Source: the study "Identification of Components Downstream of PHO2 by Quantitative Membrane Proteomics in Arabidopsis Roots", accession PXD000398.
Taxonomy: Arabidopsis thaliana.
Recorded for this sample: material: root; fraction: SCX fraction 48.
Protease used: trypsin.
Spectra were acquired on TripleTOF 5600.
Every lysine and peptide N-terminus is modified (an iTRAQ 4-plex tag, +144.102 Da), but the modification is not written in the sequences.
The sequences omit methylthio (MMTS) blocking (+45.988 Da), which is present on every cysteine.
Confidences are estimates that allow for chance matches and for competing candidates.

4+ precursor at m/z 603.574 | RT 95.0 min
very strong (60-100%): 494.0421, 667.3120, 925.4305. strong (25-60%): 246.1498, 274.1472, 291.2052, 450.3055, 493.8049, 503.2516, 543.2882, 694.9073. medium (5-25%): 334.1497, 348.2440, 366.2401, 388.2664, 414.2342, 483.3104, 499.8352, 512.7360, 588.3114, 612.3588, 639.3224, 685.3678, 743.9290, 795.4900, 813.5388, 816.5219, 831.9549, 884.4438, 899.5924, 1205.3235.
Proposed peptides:
1) EM(ox)FVEEVM(ox)ELVELKPLR (highly likely)
Modified residues: oxidation on M2 and oxidation on M8
Molecular formula: C102[13C]6H179N23[15N]2O32S2
Calculated mass: 2410.2731 Da
Explained intensity: 21%
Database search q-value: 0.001
Order not shown by the fragments: M2-V4, V7-R17
Peaks accounted for: 743.9290: y11^2+, 274.1472: b1, 667.3120: b4, 246.1498: a1, 639.3224: a4